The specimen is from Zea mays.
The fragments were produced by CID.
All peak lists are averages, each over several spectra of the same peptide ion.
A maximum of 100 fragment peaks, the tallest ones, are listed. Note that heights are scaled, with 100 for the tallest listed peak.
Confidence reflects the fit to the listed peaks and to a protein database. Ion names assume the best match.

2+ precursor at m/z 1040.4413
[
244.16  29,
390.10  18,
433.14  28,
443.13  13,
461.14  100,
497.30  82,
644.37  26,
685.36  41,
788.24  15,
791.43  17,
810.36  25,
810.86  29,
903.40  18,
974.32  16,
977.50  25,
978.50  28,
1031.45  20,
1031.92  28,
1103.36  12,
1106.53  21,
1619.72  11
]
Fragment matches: 244.16 -> y2 | 497.30 -> y5 | 644.37 -> y6 | 791.43 -> y7 | 977.50 -> y9 | 1106.53 -> y10 | 1619.72 -> y14 | 810.36 -> y14²⁺ | 390.10 -> b4 | 461.14 -> b5 | 788.24 -> b8 | 974.32 -> b9 | 1103.36 -> b10 | 443.13 -> b5-H2O | 433.14 -> a5 | 1031.92 -> parent-NH3²⁺ | 810.86 -> y14²⁺+i | 978.50 -> y9+i
Suggested sequence: C(cam)DGGAPDDWEGEFFPGVPK [0.99]
PTMs: carbamidomethylation on C1; Molecular formula: C93H126N22O31S; Bond coverage: 9 of 18; Order taken from the database: C1-G4, P6-D8, G11-E12, P15-V17, P18-K19